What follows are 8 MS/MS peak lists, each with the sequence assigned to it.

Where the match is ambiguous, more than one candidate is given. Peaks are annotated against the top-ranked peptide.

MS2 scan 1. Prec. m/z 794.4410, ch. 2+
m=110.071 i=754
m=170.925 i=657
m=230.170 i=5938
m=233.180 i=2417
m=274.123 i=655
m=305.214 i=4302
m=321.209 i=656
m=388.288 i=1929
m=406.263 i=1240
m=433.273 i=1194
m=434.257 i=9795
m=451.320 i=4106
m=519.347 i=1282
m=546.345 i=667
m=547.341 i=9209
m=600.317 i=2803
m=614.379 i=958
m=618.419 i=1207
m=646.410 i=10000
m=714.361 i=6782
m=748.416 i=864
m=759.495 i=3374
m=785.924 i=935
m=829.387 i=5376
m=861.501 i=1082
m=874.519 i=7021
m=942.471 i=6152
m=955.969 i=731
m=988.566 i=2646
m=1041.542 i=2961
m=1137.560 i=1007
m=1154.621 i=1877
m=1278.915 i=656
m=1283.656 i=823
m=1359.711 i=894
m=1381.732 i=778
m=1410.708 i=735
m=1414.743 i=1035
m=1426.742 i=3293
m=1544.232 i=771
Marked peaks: y1 +K[+304.2071] at 451.320; y2 +C[+45.9877] at 600.317; y3 +N at 714.361; y4 +D at 829.387; y5 +L at 942.471; y6 +V at 1041.542; y7 +L at 1154.621; b1 +[+304.2071]-E at 434.257; b2 +L at 547.341; b3 +V at 646.410; b4 +L at 759.495; b5 +D at 874.519; b6 +N at 988.566; b7 +C[+45.9877] at 1137.560; a1 at 406.263; a2 at 519.347; a3 at 618.419; parent-NH3++ at 785.924; intact tag at 305.214
Leading candidate: [+304.2071]-ELVLDNC[+45.9877]K[+304.2071]
Assignment confidence: fairly high
Observed mass: 1586.867 Da

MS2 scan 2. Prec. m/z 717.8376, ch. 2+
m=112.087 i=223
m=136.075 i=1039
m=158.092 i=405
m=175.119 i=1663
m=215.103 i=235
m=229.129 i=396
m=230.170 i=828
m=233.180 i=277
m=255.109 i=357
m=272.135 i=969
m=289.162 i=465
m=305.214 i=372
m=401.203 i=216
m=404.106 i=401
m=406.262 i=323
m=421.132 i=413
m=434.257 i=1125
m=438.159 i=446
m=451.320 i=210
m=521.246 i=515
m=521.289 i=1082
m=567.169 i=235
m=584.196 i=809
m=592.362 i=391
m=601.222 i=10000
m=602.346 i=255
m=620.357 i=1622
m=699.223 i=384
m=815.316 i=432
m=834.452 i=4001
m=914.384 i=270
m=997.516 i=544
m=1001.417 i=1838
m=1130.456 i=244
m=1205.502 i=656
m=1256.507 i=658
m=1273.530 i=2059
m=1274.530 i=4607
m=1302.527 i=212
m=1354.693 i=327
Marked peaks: y1 +R at 175.119; y2 +N at 289.162; y3 +C[+45.9877] at 438.159; y4 +Y at 601.222; y6 +VD at 815.316; y7 +V at 914.384; y8 +S at 1001.417; b1 +[+304.2071]-E at 434.257; b2 +S at 521.289; b3 +V at 620.357; b5 +VD at 834.452; b6 +Y at 997.516; y1-NH3 at 158.092; y2-NH3 at 272.135; y3-NH3 at 421.132; y4-NH3 at 584.196; y5-NH3 at 699.223; b3-H2O at 602.346; a1 at 406.262; a3 at 592.362; VD internal at 215.103; SVVD internal at 401.203; Imm-R-NH3 at 112.087; Imm-Y at 136.075; intact tag at 305.214
Leading candidate: [+304.2071]-ESVVDYC[+45.9877]NR
Assignment confidence: fairly high
Organism: Mus musculus; Observed mass: 1433.661 Da

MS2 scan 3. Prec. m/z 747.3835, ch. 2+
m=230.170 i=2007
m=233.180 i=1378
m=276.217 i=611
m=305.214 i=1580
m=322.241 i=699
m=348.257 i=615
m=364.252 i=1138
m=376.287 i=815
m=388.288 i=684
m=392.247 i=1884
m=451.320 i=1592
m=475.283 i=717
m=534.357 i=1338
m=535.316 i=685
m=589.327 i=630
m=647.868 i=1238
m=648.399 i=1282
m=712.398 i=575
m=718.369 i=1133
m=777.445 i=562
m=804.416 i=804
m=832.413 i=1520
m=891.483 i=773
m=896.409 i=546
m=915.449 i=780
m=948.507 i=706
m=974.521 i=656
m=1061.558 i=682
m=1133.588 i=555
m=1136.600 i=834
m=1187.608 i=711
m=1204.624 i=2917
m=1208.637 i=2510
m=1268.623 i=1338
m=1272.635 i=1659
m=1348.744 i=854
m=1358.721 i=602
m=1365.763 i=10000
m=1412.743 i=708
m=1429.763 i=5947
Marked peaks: y1 +K[TMTpro] at 451.320; y3 +NM[Oxidation] at 712.398; b1 +[TMTpro]-S at 392.247; b5 at 896.409; y2-CH4SO at 534.357; y3-CH4SO at 648.399; y4-CH4SO at 777.445; y5-CH4SO at 891.483; b2-CH4SO at 475.283; b3-CH4SO at 589.327; b4-CH4SO at 718.369; b5-CH4SO at 832.413; a1 at 364.252; intact tag at 305.214
Leading candidate: [TMTpro]-SM[Oxidation]NENM[Oxidation]K[TMTpro]
Assignment confidence: fairly high
Modified residues: a TMTpro tag on the N-terminus, oxidation on M2, oxidation on M6 and a TMTpro tag on K7; Molecular formula: C48[13C]14H106N12[15N]4O21S2; Organism: Mus musculus; Observed mass: 1492.752 Da

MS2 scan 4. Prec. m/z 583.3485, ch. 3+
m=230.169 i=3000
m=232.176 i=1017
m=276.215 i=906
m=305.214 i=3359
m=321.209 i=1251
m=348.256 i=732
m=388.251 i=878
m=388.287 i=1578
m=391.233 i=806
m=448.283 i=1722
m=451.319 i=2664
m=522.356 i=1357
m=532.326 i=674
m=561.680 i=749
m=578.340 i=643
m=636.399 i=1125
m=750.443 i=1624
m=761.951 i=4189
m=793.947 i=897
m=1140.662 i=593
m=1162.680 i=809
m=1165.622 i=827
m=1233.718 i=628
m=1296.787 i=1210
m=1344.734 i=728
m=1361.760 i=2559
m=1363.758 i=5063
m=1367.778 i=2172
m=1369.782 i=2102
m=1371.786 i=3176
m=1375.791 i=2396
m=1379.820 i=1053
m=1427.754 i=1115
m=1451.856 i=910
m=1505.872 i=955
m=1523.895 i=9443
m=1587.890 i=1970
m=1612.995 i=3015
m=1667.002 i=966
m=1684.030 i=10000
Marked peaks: y1 +K[TMTpro] at 451.319; y2 +A at 522.356; y3 +N at 636.399; y4 +N at 750.443; y6 +NK[TMTpro] at 1296.787; b5-CH4SO at 1162.680; b6-CH4SO at 1233.718; intact tag at 305.214
Leading candidate: [TMTpro]-M[Oxidation]NK[TMTpro]NNAK[TMTpro]
Assignment confidence: fairly high
Modified residues: a TMTpro tag on the N-terminus, oxidation on M1, a TMTpro tag on K3 and a TMTpro tag on K7; Molecular formula: C56[13C]21H133N15[15N]6O21S; Organism: Mus musculus; Observed mass: 1747.024 Da

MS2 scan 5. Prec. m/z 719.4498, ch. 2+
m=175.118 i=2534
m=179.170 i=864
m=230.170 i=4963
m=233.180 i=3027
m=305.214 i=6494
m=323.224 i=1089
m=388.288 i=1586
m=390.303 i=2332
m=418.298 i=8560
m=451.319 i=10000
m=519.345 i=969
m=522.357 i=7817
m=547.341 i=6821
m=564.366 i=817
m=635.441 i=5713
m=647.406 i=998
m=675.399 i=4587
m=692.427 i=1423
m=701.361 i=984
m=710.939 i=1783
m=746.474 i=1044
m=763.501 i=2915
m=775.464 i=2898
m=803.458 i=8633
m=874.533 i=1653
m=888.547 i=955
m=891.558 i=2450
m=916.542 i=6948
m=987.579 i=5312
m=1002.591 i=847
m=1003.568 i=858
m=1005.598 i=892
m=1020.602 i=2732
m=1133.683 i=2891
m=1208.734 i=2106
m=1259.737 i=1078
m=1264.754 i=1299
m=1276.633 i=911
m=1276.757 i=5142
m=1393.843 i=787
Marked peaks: y1 +K[TMTpro] at 451.319; y2 +A at 522.357; y3 +L at 635.441; y4 +Q at 763.501; y5 +Q at 891.558; y6 +E at 1020.602; b1 +[TMTpro]-L at 418.298; b2 +E at 547.341; b3 +Q at 675.399; b4 +Q at 803.458; b5 +L at 916.542; b6 +A at 987.579; y4-NH3 at 746.474; y5-NH3 at 874.533; y6-H2O at 1002.591; y6-NH3 at 1003.568; a1 at 390.303; a2 at 519.345; a3 at 647.406; a4 at 775.464; a5 at 888.547; parent-NH3++ at 710.939; intact tag at 305.214
Leading candidate: [TMTpro]-LEQQLAK[TMTpro]
Assignment confidence: high
Modified residues: a TMTpro tag on the N-terminus and a TMTpro tag on K7; Molecular formula: C52[13C]14H114N12[15N]4O18; Observed mass: 1436.885 Da

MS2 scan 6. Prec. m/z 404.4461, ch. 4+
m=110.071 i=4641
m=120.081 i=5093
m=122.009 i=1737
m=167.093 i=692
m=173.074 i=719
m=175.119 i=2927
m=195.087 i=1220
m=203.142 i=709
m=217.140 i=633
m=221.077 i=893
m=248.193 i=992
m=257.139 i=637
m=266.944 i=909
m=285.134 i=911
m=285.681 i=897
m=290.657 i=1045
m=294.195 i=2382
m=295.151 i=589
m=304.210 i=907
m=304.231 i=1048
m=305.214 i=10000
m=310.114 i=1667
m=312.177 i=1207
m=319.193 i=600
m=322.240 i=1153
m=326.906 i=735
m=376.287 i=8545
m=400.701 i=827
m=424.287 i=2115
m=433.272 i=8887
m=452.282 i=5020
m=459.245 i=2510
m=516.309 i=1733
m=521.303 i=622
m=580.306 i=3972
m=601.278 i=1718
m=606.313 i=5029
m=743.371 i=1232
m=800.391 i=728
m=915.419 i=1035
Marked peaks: y1 +R at 175.119; y2 +H at 312.177; y3 +F at 459.245; y4 +F at 606.313; y5 +H at 743.371; y6 +G at 800.391; y6++ at 400.701; y7 +D at 915.419; b1 +[+304.2071]-F at 452.282; b2 +C[+45.9877] at 601.278; y2-NH3 at 295.151; a1 at 424.287; DGH internal at 310.114; Imm-H at 110.071; Imm-F at 120.081; intact tag at 305.214
Leading candidate: [+304.2071]-FC[+45.9877]VDGHFFHR
Assignment confidence: fairly high
Organism: Mus musculus; Observed mass: 1613.755 Da

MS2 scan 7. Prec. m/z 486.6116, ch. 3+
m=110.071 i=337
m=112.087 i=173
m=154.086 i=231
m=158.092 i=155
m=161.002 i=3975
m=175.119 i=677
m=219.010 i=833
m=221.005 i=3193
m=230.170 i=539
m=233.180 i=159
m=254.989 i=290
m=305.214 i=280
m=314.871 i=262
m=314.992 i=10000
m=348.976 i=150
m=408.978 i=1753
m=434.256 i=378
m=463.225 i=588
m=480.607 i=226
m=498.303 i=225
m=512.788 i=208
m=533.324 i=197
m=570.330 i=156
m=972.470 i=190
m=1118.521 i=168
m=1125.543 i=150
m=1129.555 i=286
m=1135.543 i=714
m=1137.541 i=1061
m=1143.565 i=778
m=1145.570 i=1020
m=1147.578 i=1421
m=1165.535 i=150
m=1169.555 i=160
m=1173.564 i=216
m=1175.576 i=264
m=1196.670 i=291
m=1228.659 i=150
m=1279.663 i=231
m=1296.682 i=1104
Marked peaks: y1 +R at 175.119; y5 at 463.225; y7++ +K[TMTpro]E at 512.788; b1 +[TMTpro]-E at 434.256; b3++ +K[TMTpro]E at 498.303; b5++ +SG at 570.330; b6 +G at 1196.670; y1-NH3 at 158.092; parent-H2O+++ at 480.607; Imm-R-NH3 at 112.087; intact tag at 305.214
Leading candidate: [TMTpro]-EK[TMTpro]ESGGSR
Assignment confidence: fairly high
Modified residues: a TMTpro tag on the N-terminus and a TMTpro tag on K2; Molecular formula: C48[13C]14H106N14[15N]4O21; Organism: Mus musculus; Observed mass: 1456.813 Da

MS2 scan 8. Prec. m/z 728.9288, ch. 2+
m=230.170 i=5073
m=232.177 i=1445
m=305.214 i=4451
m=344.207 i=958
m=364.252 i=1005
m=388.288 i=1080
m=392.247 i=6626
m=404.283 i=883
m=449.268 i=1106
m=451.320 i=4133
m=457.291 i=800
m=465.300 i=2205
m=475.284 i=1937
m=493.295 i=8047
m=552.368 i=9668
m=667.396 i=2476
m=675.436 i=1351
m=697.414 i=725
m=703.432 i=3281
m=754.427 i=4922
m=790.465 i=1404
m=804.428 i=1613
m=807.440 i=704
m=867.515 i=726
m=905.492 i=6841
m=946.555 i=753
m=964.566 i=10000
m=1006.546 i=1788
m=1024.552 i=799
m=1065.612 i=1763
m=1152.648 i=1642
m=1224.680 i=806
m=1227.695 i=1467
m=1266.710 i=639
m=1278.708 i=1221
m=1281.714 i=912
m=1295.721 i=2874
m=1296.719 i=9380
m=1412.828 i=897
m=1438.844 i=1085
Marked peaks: y1 +K[TMTpro] at 451.320; y2 +T at 552.368; y3 +D at 667.396; y4 +S at 754.427; y5 +L at 867.515; y6 +P at 964.566; y7 +T at 1065.612; b1 +[TMTpro]-S at 392.247; b2 +T at 493.295; b4 +PL at 703.432; b5 +S at 790.465; b6 +D at 905.492; b7 +T at 1006.546; y6-H2O at 946.555; b2-H2O at 475.284; a1 at 364.252; a2 at 465.300; a4 at 675.436; intact tag at 305.214
Leading candidate: [TMTpro]-STPLSDTK[TMTpro]
Assignment confidence: high
Modified residues: a TMTpro tag on the N-terminus and a TMTpro tag on K8; Molecular formula: C51[13C]14H111N11[15N]4O21; Organism: Mus musculus; Observed mass: 1455.843 Da

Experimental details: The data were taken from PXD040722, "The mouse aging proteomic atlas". Biological source: Mus musculus. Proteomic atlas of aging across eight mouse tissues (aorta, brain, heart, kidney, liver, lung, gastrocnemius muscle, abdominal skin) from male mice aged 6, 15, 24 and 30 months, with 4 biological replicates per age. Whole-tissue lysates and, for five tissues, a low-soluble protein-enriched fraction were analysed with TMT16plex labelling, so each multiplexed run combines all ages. The digest was prepared with trypsin. Run on Orbitrap Fusion Lumos.